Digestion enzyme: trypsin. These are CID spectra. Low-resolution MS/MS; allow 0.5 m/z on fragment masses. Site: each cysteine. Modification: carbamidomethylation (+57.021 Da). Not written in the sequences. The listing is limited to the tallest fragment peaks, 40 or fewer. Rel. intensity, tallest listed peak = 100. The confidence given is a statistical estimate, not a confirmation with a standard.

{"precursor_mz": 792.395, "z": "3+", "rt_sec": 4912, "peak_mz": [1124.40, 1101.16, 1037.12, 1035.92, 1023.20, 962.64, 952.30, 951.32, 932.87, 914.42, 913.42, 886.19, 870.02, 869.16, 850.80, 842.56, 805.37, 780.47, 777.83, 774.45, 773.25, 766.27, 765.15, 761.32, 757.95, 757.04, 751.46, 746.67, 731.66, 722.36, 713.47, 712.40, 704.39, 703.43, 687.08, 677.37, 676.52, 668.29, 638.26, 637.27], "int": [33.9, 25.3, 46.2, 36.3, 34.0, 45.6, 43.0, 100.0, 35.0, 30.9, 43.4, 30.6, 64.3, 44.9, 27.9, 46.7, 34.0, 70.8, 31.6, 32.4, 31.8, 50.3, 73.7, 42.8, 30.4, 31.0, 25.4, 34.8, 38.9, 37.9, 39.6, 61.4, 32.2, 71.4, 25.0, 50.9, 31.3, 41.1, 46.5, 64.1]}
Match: HLMALTMDPLQTASVQWFER selected as M+1
ID confidence: 40%
Neutral mass: 2374.163 Da (M+1 peak)
What each peak is: 637.27 y4; 712.40 b13^2; 731.66 y12^2; 765.15 y5; 805.37 b15^2; 913.42 b8; 914.42 b8 13C; 951.32 y7; 952.30 y7 13C; 962.64 b17^2; 1035.92 b18^2